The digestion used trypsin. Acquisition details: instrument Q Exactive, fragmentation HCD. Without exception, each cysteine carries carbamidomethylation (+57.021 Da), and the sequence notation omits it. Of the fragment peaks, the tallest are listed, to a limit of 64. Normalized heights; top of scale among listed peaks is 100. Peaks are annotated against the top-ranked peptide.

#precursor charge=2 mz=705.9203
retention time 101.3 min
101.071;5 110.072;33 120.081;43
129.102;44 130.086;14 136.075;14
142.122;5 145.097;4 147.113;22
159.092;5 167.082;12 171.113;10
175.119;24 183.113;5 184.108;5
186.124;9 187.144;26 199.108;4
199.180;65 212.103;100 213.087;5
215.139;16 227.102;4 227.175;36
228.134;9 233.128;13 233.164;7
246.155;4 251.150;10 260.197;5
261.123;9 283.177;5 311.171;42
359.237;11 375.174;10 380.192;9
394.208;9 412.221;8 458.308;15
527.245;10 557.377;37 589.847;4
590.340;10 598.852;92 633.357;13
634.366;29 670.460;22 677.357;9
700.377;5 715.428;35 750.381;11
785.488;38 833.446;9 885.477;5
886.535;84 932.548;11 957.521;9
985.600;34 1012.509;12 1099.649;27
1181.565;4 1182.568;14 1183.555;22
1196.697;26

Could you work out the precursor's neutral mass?
Take the m/z, subtract 1.00728, multiply what remains by 2, and you get 1409.826 Da.

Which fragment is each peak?
598.852 -> y11²⁺, 886.535 -> y8, 311.171 -> internal PNV, 785.488 -> y7, 557.377 -> y5, 985.600 -> y9, 1099.649 -> y10, 1196.697 -> y11, 187.144 -> a2, 175.119 -> y1, 670.460 -> y6, 215.139 -> b2, 458.308 -> y4, 359.237 -> y3, 527.245 -> internal PNVTD, 590.340 -> y11-NH3²⁺, 412.221 -> internal TPNV, 246.155 -> y2, 589.847 -> y11-H2O²⁺

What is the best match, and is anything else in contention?
LTPNVTDIVVIAR
Match probability: 0.99

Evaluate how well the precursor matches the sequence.
The calculated m/z equals 705.9194; accordingly, the error equals +1.3 ppm.

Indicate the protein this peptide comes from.
Dihydropyrimidine dehydrogenase [NADP(+)] (NEMVEDRAFT_v1g190441, A7SJG5), residues 710 to 722.

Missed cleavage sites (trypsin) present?
Zero missed sites.